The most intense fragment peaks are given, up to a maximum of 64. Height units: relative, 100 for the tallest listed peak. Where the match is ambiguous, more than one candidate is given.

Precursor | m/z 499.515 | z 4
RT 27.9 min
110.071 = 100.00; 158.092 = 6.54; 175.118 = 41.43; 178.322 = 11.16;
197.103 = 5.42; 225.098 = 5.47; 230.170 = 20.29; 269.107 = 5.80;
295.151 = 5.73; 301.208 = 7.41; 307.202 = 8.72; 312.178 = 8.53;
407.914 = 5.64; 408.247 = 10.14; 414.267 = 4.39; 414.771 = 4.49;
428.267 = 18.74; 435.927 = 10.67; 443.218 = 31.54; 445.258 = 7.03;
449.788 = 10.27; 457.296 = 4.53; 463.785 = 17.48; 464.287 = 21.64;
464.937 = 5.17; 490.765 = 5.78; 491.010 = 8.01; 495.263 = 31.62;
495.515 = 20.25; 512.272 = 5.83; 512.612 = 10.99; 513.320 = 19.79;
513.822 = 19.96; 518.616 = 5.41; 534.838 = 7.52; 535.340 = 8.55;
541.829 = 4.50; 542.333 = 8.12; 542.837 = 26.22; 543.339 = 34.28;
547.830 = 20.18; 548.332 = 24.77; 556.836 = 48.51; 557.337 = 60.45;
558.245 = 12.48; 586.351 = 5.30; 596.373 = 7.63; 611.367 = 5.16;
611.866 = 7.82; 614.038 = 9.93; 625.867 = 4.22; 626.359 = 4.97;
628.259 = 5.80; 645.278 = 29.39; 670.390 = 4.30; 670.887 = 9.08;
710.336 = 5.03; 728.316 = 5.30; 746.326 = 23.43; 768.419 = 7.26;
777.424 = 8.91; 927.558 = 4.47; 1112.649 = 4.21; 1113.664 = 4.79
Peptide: [+229.1629]-AVGRLEAVSHTSDMHR
Probability: 0.99
Modified residues: a TMT 6/10/11-plex tag on the N-terminus; Theoretical neutral mass: 1994.0319 Da; Backbone bonds with an ion: 13 of 15; Organism: Homo sapiens; Order taken from the database: V2-G3, L5-E6
Assigned peaks: 110.07 = immonium H, 158.09 = y(1)-NH3, 175.12 = y(1), 197.10 = int. SH-CO, 225.10 = int. SH, 230.17 = tag ion, 269.11 = int. MH, 295.15 = y(2)-NH3, 301.21 = b(1), 307.20 = b(4)^2+, 312.18 = y(2), 428.27 = b(6)^2+, 443.22 = y(3), 457.30 = b(3), 463.79 = b(7)^2+, 495.26 = prec-NH3^4+, 495.52 = prec-NH3^4+ M+1, 513.32 = b(8)^2+, 513.82 = b(8)^2+ M+1, 547.83 = b(9)-H2O^2+, 548.33 = b(9)-H2O^2+ M+1, 556.84 = b(9)^2+, 557.34 = b(9)^2+ M+1, 558.25 = y(4), 596.37 = b(4)-NH3, 645.28 = y(5), 728.32 = y(6)-H2O, 746.33 = y(6)

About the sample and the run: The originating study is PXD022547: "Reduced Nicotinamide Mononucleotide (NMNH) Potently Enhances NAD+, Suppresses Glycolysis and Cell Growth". Material from Homo sapiens was analysed. Sample conditions: material: cultured cells. Proteins were proteolysed with trypsin. Mass spectrometer: Orbitrap Fusion Lumos. Fragmentation method: HCD.